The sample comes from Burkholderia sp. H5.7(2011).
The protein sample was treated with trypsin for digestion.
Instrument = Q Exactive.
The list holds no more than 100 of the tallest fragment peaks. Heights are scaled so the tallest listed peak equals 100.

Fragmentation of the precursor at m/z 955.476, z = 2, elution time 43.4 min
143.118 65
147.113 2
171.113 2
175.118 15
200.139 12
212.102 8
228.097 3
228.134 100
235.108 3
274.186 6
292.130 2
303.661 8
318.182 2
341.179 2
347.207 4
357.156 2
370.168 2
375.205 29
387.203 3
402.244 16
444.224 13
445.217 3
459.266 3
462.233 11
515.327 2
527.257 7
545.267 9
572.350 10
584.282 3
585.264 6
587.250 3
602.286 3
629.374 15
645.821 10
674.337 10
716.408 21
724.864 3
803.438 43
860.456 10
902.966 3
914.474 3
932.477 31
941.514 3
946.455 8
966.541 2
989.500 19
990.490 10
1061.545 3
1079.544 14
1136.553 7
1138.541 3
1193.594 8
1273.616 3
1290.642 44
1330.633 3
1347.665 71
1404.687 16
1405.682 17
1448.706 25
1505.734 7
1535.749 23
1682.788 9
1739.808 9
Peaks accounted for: 228.134 (b2), 1347.665 (y13), 143.118 (a1), 1290.642 (y12), 803.438 (y8), 932.477 (y9), 375.205 (b3), 1448.706 (y14), 1535.749 (y15), 716.408 (y7), 402.244 (y3), 175.118 (y1), 629.374 (y6), 1079.544 (y10), 444.224 (b4-H2O), 200.139 (a2), 462.233 (b4), 572.350 (y5), 674.337 (y13^2+), 645.821 (y12^2+), 545.267 (b5-H2O), 1682.788 (y16), 1739.808 (y17), 1193.594 (y11), 212.102 (internal PN), 946.455 (prec-H2O^2+), 274.186 (y2), 347.207 (a3), 1330.633 (y13-NH3), 1273.616 (y12-NH3), 602.286 (b6-H2O), 235.108 (internal FS), 724.864 (y14^2+), 1061.545 (y10-H2O), 914.474 (y9-H2O), 171.113 (b1), 515.327 (y4), 292.130 (internal GFS)
Match: (cam)-IGFSTGPNFESSGGIQVR
How sure: fairly high, 85%
Competing matches: anything else [very low, 15%]
Molecular formula: C83H128N24O28 | Explained intensity: 82% | Bond coverage: 17 of 17 | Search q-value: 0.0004 | Precursor neutral mass: 1908.937 Da